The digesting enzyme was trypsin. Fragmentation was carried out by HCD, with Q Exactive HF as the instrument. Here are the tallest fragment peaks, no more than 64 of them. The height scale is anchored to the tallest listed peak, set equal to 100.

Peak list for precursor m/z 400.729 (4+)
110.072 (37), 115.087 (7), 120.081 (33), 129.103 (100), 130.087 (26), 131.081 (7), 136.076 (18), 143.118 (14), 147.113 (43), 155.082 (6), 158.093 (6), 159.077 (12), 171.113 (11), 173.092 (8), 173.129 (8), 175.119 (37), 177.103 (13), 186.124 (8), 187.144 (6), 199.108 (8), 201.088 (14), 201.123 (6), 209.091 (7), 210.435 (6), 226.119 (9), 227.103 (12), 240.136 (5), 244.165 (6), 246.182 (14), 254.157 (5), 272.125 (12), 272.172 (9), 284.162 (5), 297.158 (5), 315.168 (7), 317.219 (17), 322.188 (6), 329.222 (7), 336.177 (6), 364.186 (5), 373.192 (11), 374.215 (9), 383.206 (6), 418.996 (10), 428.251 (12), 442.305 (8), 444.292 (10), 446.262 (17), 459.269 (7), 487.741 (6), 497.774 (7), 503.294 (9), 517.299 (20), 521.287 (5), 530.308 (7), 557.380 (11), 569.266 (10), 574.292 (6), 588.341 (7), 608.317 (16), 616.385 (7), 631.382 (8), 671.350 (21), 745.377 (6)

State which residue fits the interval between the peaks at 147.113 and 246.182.
Spacing 99.069 -> valine (V), residue mass 99.068.

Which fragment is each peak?
y(1) 147.113
y(2) 246.182
y(3) 317.219
y(4) 446.262
y(5) 517.299
y(6) 588.341
b(3) 329.222
b(4) 442.305
y(1)-H2O 129.103
y(1)-NH3 130.087
y(4)-H2O 428.251
b(2)-NH3 199.108
int. AAE 272.125

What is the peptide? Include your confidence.
  KSIIKEPESAAEAVK (confidence 99%)

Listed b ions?
b3 and b4.

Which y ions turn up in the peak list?
y1, y2, y3, y4, y5 and y6.

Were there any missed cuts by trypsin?
The sequence shows 2: after K1 and K5.